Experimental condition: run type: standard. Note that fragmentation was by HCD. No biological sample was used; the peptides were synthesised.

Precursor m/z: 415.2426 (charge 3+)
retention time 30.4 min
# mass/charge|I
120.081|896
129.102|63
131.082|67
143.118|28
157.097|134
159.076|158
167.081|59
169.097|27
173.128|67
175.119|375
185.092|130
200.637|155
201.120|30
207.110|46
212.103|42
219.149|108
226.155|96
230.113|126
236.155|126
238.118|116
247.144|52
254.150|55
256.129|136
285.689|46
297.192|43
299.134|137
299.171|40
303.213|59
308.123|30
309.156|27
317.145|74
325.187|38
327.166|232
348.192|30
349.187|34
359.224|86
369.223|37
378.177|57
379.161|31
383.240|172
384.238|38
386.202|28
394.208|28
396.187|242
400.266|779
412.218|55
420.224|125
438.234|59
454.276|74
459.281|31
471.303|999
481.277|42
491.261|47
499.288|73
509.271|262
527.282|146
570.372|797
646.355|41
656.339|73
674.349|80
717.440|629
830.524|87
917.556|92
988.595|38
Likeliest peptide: PSAASIFVAPKR - 99%
Modifications: none; Formula: C57H94N16O15; Calculated monoisotopic mass: 1242.7085 Da; Cleavages seen: 10 of 11; Residues the ladder does not order: P1-S2
Matched peaks: 471.303 y4, 120.081 immonium F, 570.372 y5, 400.266 y3, 717.440 y6, 175.119 y1, 509.271 b6-18, 396.187 b5-18, 327.166 b4, 383.240 y3-17, 159.076 int(SA), 200.637 y3^2, 527.282 b6, 256.129 b3, 157.097 a2, 185.092 b2, 236.155 y4^2, 230.113 int(SAA), 238.118 b3-18, 219.149 int(FV-28), 226.155 int(PK), 917.556 y8, 830.524 y7, 359.224 y6^2, 674.349 b7, 454.276 y4-17, 317.145 int(SAAS), 656.339 b7-18, 499.288 a6, 131.082 int(SA-28), 167.081 b2-18, 303.213 y2, 247.144 int(FV), 285.689 y5^2, 297.192 int(APK), 212.103 int(SAA-18), 646.355 a7, 299.171 a4, 988.595 y9, 459.281 y8^2, 348.192 int(SIF), 169.097 int(AP), 309.156 b4-18